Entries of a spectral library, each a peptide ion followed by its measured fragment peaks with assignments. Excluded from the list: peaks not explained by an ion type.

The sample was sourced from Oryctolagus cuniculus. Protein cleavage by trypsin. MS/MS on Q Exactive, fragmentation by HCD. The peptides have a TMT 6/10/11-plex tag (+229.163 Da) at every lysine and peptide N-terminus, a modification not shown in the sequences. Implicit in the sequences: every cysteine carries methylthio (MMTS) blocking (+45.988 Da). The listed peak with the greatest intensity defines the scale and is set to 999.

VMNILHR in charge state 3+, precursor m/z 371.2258
(104.0533 269) <Imm-M>
(110.0715 697) <Imm-H>
(112.0872 72) <Imm-R-NH3>
(156.5925 114) <y2++>
(158.0923 118) <y1-NH3+>
(175.1188 943) <y1+>
(223.1553 72) <LH-CO internal>
(230.1700 519) <cleaved tag>
(251.1498 151) <LH internal>
(294.1669 105) <y2-H2O+>
(295.1508 230) <y2-NH3+>
(301.2432 398) <a1+>
(312.1774 814) <y2+>
(329.2381 999) <b1+>
(425.2614 515) <y3+>
(432.2844 68) <a2+>
(460.2782 622) <b2+>
(538.3453 82) <y4+>
(546.3260 250) <a3+>
(574.3218 672) <b3+>
Certainty: 0.99

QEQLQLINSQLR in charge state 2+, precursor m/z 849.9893
(101.0712 209) <Imm-Q>
(175.1186 702) <y1+>
(230.1699 999) <cleaved tag>
(271.1754 148) <y2-NH3+>
(330.1413 168) <NSQ internal>
(330.2341 355) <a1+>
(358.2279 617) <b1+>
(487.2698 399) <b2+>
(615.3275 558) <b3+>
(728.4086 418) <b4+>
(841.4720 210) <prec-NH3++>
(843.4988 244) <y7+>
(856.4721 498) <b5+>
(969.5525 504) <b6+>
(1082.6392 205) <b7+>
(1212.6963 221) <y10+>
(1341.7350 184) <y11+>
Certainty: 0.99